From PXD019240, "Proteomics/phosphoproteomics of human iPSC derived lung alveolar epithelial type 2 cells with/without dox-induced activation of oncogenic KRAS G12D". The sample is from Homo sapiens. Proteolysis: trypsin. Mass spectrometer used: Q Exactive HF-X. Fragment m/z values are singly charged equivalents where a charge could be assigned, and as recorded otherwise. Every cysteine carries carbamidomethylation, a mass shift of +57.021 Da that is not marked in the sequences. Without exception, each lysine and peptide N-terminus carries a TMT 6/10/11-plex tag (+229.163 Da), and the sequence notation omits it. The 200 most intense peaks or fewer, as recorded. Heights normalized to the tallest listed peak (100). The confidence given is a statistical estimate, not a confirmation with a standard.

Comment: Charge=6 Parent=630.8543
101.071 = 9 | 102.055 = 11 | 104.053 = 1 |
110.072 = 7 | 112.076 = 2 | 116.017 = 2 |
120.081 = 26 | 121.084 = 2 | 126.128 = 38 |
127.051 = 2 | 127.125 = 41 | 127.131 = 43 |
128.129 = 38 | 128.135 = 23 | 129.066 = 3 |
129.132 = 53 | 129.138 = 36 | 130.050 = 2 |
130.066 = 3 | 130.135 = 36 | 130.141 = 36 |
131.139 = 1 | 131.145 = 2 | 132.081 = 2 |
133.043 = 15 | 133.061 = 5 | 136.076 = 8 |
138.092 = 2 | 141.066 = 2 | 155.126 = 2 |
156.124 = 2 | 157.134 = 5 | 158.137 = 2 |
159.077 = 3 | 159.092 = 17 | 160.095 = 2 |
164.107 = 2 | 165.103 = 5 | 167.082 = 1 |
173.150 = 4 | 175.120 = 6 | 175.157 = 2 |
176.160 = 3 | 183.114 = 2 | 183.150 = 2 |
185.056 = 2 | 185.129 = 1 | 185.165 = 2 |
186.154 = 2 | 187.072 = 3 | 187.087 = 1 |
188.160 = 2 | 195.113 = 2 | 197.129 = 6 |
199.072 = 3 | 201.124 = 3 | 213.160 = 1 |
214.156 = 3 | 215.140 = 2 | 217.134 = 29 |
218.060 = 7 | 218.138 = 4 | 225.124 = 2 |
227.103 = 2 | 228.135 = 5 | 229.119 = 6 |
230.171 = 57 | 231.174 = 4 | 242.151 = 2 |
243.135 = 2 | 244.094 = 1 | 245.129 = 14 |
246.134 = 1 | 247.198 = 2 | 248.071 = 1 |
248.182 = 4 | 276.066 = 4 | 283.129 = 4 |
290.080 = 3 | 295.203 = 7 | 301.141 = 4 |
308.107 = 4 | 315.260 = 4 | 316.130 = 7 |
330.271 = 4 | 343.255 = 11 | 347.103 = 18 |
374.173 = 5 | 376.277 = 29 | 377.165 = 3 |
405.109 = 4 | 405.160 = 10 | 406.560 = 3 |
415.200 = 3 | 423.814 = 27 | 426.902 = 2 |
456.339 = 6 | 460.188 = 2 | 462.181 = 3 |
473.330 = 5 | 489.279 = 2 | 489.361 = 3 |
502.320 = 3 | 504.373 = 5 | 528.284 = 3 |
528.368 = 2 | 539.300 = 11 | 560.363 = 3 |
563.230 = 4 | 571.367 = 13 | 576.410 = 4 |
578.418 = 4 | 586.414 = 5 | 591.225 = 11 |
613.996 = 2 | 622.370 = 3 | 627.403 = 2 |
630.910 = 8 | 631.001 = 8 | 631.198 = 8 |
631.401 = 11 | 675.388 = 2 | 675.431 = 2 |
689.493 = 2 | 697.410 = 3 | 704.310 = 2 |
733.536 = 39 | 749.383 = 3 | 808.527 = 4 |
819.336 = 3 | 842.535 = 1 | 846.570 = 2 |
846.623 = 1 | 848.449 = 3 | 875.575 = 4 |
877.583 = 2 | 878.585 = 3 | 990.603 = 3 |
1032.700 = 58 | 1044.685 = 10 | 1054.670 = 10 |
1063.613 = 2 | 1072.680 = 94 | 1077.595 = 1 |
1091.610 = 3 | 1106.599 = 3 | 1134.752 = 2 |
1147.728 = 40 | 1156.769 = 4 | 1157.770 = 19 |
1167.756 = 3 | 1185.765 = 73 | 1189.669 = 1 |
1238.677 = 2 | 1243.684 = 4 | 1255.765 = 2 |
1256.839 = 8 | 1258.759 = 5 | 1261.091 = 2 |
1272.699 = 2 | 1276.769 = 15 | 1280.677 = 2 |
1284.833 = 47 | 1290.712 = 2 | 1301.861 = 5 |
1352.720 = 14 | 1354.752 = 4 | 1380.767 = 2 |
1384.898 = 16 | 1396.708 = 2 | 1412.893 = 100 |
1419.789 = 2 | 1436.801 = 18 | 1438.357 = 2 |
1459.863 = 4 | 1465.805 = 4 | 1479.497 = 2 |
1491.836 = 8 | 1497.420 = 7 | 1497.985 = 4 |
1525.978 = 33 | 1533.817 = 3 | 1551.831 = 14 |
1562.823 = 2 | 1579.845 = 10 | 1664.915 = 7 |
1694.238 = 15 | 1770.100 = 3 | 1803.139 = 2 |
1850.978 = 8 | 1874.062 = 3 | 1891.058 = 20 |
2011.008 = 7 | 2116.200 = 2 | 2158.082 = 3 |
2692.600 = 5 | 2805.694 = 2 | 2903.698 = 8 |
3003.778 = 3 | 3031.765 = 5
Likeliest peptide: ILDSGKIVQIPFCGEIDCEDWIKK
Probability: 99%
Modified residues: only the fixed ones
Formula: C160[13C]16H283N35[15N]4O47S2
Calculated monoisotopic mass: 3779.0813 Da
Precursor mass error: +0.2 ppm
Intensity explained: 76%
Backbone bonds with an ion: 20 of 23
From protein: Bifunctional glutamate/proline--tRNA ligase (EPRS1, P07814)
Order taken from the database: S4-K6, G14-E15
Annotated peaks: 101.07 -> imm(Q), 102.06 -> imm(E), 120.08 -> imm(F), 121.08 -> imm(F) isotope, 126.13 -> tag reporter, 127.13 -> tag reporter, 127.13 -> tag reporter, 128.13 -> tag reporter, 128.14 -> tag reporter, 129.13 -> tag reporter, 129.14 -> tag reporter, 130.14 -> tag reporter, 130.14 -> tag reporter, 131.14 -> tag reporter, 131.15 -> tag reporter, 133.04 -> imm(C(cam)), 159.08 -> internal GE-CO, 159.09 -> imm(W), 160.10 -> imm(W) isotope, 185.17 -> internal IV-CO, 187.07 -> internal GE, 201.12 -> internal LD-CO, 213.16 -> internal IV, 214.16 -> internal QI-CO, 215.14 -> internal EI-CO, 217.13 -> internal PF-CO, 218.06 -> internal CG, 218.14 -> internal PF-CO isotope, 225.12 -> internal EI-H2O, 228.14 -> internal VQ, 229.12 -> internal LD, 230.17 -> cleaved tag, 231.17 -> cleaved tag isotope, 242.15 -> internal QI, 243.14 -> internal EI, 245.13 -> internal PF, 246.13 -> internal PF isotope, 248.07 -> internal DC-CO, 276.07 -> internal DC, 290.08 -> internal CE, 308.11 -> internal FC, 315.26 -> a1, 343.26 -> b1, 347.10 -> internal CGE, 376.28 -> y1, 405.11 -> internal DCE, 405.16 -> internal PFC, 415.20 -> internal DWI, 423.81 -> y3++, 456.34 -> b2, 460.19 -> internal CGEI, 462.18 -> internal PFCG, 502.32 -> internal SGK, 571.37 -> b3, 591.23 -> internal PFCGE, 697.41 -> b5-H2O, 704.31 -> internal PFCGEI, 733.54 -> y2, 846.62 -> y3, 1032.70 -> y4, 1044.69 -> a6, 1054.67 -> b6-H2O, 1072.68 -> b6, 1147.73 -> y5, 1157.77 -> a7, 1167.76 -> b7-H2O, 1185.77 -> b7, 1256.84 -> a8, 1258.76 -> y6-H2O, 1276.77 -> y6, 1284.83 -> b8, 1384.90 -> a9, 1412.89 -> b9, 1436.80 -> y7, 1497.99 -> a10, 1525.98 -> b10, 1533.82 -> y8-H2O, 1551.83 -> y8, 1664.92 -> y9, 1770.10 -> b12, 1850.98 -> y11, 2011.01 -> y12, 2116.20 -> b15, 2158.08 -> y13